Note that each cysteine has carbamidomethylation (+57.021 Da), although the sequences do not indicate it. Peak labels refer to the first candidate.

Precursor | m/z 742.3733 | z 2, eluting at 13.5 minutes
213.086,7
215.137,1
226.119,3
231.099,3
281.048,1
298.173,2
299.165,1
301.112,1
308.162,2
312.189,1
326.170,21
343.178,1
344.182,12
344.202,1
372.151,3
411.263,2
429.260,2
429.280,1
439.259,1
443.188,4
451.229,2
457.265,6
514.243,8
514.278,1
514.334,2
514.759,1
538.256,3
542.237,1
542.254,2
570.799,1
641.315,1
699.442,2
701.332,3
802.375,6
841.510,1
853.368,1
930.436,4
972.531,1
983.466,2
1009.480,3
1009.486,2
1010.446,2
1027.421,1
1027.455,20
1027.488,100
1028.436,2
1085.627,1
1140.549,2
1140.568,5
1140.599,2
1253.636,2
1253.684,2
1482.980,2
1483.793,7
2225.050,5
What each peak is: y3 +FER 451.229, y4 +S 538.256, y5 +Y 701.332, y6 +T 802.375, y7 +Q 930.436, y8 +P 1027.488, y8²⁺ 514.243, y9 +L 1140.568, y9²⁺ 570.799, y10 +L 1253.636, b2 +ET 231.099, b3 +L 344.182, b4 +L 457.265, y8-H2O 1009.480, y8-NH3 1010.446, b2-H2O 213.086, b3-H2O 326.170, b4-H2O 439.259, internal TL 215.137, internal PQ 226.119
Candidate sequences:
1. ETLLPQTYSFER, very high
Molecular formula: C67H102N16O22
Explained intensity: 69%
Cleavages seen: 8 of 11
Measured neutral mass: 1482.732 Da

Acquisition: This one is from Pseudomonas syringae. Digestion of the proteins employed trypsin. The peptides were measured on TripleTOF 5600.